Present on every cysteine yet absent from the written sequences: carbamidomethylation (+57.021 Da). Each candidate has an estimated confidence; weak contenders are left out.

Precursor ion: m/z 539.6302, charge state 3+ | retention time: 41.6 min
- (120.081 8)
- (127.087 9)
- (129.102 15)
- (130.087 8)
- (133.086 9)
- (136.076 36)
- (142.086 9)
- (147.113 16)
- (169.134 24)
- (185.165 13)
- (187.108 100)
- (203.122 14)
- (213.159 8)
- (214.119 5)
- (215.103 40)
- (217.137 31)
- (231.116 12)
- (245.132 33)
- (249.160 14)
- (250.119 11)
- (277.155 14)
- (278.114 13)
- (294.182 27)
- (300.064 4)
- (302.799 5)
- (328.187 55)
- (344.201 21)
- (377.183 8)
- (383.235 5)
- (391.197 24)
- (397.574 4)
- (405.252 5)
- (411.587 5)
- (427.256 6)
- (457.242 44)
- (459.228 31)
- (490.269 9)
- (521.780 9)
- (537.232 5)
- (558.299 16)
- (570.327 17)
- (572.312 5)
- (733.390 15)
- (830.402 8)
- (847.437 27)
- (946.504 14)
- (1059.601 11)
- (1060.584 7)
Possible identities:
1. DVLMVLVNYIYFK: 99%
Elemental formula: C79H121N15O19S
Theoretical neutral mass: 1615.8684 Da
Precursor mass error: +0.2 ppm
Explained intensity: 85%
Backbone bonds with an ion: 11 of 12
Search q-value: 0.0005
Protein match: Kallistatin (SERPINA4, P29622)
Species: Homo sapiens
Measured neutral mass: 1615.869 Da
Residues the ladder does not order: D1-V2
Fragment ions: imm F (120.081), y1-H2O (129.102), y1-NH3 (130.087), imm Y (136.076), y1 (147.113), int. VL-CO (185.165), a2 (187.108), int. MV-CO (203.122), int. VL (213.159), int. VN (214.119), b2 (215.103), int. LM-CO (217.137), int. MV (231.116), int. LM (245.132), int. NY-CO (250.119), y2-NH3 (277.155), int. NY (278.114), y2 (294.182), b3 (328.187), int. VLM (344.201), int. VNY (377.183), int. NYI (391.197), y3 (457.242), b4 (459.228), int. LVNY (490.269), y8-NH3++ (521.780), b5 (558.299), y4 (570.327), y5 (733.390), y6-NH3 (830.402), y6 (847.437), y7 (946.504)

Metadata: Biological source: Homo sapiens. Serum proteomes were profiled longitudinally in mother-infant dyads with HLA-conferred type 1 diabetes susceptibility, where infants were weaned to extensively hydrolyzed or regular infant formula. Maternal samples were taken in pregnancy, at delivery and postpartum, and infant samples from cord blood onward, to study feeding effects, dyad correlations and perinatal and age-related changes. Conditions of this sample: material: cord blood serum; clinical group: HLA-conferred type 1 diabetes risk; time: birth. The peptides come from proteins digested with trypsin. Instrument: Q Exactive HF (fragmentation by HCD).